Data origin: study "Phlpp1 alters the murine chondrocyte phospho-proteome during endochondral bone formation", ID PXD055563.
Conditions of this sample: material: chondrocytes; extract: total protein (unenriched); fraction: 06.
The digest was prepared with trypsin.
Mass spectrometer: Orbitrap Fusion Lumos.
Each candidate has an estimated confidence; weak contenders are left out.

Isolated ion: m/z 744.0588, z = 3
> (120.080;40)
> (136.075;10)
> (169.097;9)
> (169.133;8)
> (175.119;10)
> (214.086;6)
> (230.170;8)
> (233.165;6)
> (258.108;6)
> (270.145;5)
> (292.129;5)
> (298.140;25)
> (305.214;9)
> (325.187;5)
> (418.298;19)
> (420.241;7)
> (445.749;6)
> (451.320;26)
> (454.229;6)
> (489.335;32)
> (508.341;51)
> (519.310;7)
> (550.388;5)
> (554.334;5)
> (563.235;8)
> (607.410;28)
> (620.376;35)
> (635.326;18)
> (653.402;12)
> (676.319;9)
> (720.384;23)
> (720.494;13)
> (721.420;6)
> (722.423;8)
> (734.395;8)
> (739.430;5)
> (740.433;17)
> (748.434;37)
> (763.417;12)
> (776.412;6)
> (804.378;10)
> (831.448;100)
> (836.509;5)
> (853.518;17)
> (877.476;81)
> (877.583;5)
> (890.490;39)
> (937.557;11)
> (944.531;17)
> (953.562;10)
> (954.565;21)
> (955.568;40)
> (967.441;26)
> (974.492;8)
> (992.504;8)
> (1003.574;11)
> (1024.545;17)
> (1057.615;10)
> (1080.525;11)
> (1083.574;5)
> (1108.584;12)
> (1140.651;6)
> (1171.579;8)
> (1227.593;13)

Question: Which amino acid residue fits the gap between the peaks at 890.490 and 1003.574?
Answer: The gap is 113.084, which matches leucine or isoleucine (L/I), residue mass 113.084.

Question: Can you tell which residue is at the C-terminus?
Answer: R, arginine.

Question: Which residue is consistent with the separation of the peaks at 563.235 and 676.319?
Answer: Here the gap is 113.084, a match for leucine or isoleucine (L/I) with its residue mass of 113.084.

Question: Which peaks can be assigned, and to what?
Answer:
120.080	immonium F
136.075	immonium Y
175.119	y1
305.214	whole tag
420.241	b1
519.310	b2
563.235	y4
676.319	y5
720.384	b4
804.378	y6
890.490	b6
967.441	y7
1003.574	b7
1080.525	y8
1227.593	y9

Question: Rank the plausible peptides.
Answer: [TMTpro]-DVSNLGIFIYQLC[Carbamidomethyl]NNR, confident